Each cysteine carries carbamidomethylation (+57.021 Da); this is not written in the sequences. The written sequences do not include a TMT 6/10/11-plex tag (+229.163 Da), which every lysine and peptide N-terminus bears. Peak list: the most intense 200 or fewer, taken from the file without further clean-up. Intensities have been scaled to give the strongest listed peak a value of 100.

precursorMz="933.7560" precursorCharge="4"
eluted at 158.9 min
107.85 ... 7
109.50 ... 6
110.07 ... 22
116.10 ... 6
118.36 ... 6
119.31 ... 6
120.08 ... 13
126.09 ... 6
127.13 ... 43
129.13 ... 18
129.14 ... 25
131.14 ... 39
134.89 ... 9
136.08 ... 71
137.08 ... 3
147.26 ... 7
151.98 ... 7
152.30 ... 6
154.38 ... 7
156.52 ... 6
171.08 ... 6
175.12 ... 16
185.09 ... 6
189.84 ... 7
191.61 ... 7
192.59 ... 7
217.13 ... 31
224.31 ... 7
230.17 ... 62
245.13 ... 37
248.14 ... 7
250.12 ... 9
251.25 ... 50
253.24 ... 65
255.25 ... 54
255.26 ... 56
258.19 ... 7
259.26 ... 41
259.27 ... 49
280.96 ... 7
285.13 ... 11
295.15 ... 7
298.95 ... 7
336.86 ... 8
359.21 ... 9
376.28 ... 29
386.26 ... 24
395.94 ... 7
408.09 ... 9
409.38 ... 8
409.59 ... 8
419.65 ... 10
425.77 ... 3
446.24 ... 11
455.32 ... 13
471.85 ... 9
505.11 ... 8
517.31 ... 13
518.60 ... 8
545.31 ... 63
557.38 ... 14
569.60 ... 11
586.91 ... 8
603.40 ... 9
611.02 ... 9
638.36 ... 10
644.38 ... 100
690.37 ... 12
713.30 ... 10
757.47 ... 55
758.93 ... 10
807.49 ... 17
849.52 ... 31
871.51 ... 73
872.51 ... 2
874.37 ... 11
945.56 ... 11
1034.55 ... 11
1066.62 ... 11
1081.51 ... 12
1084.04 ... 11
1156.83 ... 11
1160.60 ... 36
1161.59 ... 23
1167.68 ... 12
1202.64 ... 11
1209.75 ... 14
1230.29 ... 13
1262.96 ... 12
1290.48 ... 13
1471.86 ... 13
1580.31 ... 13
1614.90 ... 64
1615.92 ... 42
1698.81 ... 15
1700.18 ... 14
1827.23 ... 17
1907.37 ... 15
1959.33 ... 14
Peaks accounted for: 175.12 is y1 +R; 1160.60 is y9; 1614.90 is y11 +PK; 359.21 is b1 +E; 446.24 is b2 +S; 545.31 is b3 +V; 644.38 is b4 +V; 757.47 is b5 +L; 871.51 is b6 +N; 1034.55 is b7 +Y; 517.31 is a3; 110.07 is H immonium; 120.08 is F immonium; 136.08 is Y immonium; 230.17 is cleaved tag; 127.13 is reporter; 129.13 is reporter; 129.14 is reporter; 131.14 is reporter; 137.08 is Y immonium M+1; 872.51 is b6 M+1
Best candidate: ESVVLNYNPFIVFHNDPKPEYQNQLLR
Estimated probability: 90%
PTMs: only the fixed ones
Precursor error: +1.9 ppm
Share of listed intensity explained: 39%
Cleavages seen: 10 of 26
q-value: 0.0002
Observed mass: 3730.995 Da
Residues whose order the peaks leave open: N8-D16, P17-K18, P19-L26

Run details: The sample was sourced from Mytilus galloprovincialis. Recorded for this sample: material: oocytes; multiplexed conditions: seawater control, DMSO 1.5 M, ethylene glycol 1.5 M, each cryoprotectant with flash freezing or monitored slow freezing; fraction: 6. Proteins were subjected to digestion with trypsin. Measured on LTQ Orbitrap Elite.